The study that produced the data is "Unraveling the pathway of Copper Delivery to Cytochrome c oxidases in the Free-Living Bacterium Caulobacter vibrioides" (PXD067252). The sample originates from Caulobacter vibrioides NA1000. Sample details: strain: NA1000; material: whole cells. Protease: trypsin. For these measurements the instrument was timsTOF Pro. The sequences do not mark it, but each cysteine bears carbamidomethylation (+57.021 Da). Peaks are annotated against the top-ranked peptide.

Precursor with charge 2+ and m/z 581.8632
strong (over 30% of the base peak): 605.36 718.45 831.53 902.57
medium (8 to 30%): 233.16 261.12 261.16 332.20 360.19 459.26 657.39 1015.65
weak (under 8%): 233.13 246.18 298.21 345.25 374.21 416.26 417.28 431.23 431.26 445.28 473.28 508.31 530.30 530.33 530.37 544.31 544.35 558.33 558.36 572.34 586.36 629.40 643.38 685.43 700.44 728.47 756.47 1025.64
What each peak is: 246.18 is y2, 345.25 is y3, 508.31 is y4, 605.36 is y5, 718.45 is y6, 831.53 is y7, 902.57 is y8, 1015.65 is y9, 261.16 is b2, 332.20 is b3, 445.28 is b4, 558.36 is b5, 233.16 is a2, 417.28 is a4, 530.37 is a5, 233.13 is int(PY-CO), 261.12 is int(PY), 298.21 is int(LAL), 360.19 is int(PYV), 374.21 is int(LPY), 459.26 is int(PYVV), 473.28 is int(LPYV)
Peptide call: FLALLPYVVK
P(correct): 0.99
From protein: Small ribosomal subunit protein bS18 (rpsR, B8GVN5) | Measured neutral mass: 1161.712 Da | Stretches of unproven order: V9-K10